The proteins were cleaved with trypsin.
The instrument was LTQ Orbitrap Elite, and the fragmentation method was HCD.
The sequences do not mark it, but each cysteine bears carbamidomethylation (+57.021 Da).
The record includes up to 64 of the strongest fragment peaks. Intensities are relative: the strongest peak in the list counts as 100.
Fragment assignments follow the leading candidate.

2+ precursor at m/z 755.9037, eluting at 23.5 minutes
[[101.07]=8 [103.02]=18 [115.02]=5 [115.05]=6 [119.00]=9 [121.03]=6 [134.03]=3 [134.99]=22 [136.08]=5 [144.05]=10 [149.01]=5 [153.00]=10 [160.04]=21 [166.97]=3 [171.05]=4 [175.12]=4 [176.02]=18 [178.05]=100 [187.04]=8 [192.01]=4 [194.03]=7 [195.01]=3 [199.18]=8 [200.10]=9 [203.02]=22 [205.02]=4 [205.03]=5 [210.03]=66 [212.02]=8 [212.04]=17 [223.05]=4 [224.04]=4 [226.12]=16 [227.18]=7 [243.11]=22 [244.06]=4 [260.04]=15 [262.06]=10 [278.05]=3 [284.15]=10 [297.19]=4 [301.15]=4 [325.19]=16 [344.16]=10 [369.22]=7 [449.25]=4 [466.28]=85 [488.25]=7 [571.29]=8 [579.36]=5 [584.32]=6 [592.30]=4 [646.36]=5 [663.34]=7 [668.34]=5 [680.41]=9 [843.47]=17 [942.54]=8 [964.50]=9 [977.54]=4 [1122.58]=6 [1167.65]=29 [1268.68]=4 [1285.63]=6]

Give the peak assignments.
{"175.12": "y1 +R", "369.22": "y3 +PP", "466.28": "y4 +P", "579.36": "y5 +I", "680.41": "y6 +T", "843.47": "y7 +Y", "942.54": "y8 +V", "1167.65": "y10 +PQ", "584.32": "y10++", "115.05": "b1 +(+43.01)-A", "243.11": "b2 +Q", "344.16": "b3 +T", "668.34": "b6 +PQV", "449.25": "y4-NH3", "325.19": "int. PQV", "488.25": "int. PQVY", "101.07": "Q immonium", "136.08": "Y immonium"}

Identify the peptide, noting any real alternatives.
(+43.01)-AQTPQVYTIPPPR [0.90]

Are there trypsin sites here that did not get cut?
Zero.

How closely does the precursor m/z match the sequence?
The m/z should be 755.9043 in theory, so the error is -0.7 ppm.

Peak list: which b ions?
b1, b2, b3 and b6.